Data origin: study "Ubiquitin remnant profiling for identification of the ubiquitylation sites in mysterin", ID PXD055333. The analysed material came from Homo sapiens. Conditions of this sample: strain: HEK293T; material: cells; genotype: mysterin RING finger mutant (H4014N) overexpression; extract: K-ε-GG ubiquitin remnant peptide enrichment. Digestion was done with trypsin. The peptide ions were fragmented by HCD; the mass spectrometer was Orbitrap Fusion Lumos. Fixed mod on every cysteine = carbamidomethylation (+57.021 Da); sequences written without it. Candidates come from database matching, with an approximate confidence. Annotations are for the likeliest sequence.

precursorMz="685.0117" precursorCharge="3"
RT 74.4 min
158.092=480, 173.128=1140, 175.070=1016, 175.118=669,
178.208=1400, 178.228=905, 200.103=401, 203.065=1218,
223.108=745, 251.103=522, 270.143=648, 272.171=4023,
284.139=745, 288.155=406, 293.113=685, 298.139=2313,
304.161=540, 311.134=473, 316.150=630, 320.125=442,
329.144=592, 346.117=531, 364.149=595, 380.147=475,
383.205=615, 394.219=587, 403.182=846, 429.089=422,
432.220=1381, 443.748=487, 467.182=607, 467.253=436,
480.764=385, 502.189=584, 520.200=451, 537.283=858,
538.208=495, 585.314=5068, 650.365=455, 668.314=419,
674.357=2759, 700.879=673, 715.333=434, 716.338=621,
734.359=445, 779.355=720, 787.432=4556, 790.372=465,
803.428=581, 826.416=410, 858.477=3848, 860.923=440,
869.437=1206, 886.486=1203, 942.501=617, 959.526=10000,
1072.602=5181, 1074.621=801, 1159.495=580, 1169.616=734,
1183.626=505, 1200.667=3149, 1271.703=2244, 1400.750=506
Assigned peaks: 175.118 [y1 +R], 304.161 [y2 +E], 432.220 [y3 +Q], 674.357 [y4 +K(gg)], 787.432 [y5 +L], 394.219 [y5²⁺], 858.477 [y6 +A], 959.526 [y7 +T], 1072.602 [y8 +I], 1200.667 [y9 +Q], 1271.703 [y10 +A], 1400.750 [y11 +E], 700.879 [y11²⁺], 869.437 [y14²⁺ +SSY], 203.065 [b2 +DS], 316.150 [b3 +I], 403.182 [b4 +S], 158.092 [y1-NH3], 942.501 [y7-NH3], 1183.626 [y9-NH3], 860.923 [y14-NH3²⁺], 298.139 [b3-H2O], 175.070 [a2], 288.155 [a3], 200.103 [int AQ], 223.108 [int SY-CO], 251.103 [int SY], 293.113 [int YE], 311.134 [int EAQ-H2O], 329.144 [int EAQ], 364.149 [int YEA], 380.147 [int SYE]
Candidate: DSISSYEAQITALK(gg)QER, 99%
PTMs: a diglycine remnant of ubiquitin on K14
Monoisotopic mass: 2052.0124 Da
Precursor mass error: +0.4 ppm
Explained intensity: 64%
Bond coverage: 14 of 16
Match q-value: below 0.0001
Order not fixed by the main ion series: D1-S2, S5-Y6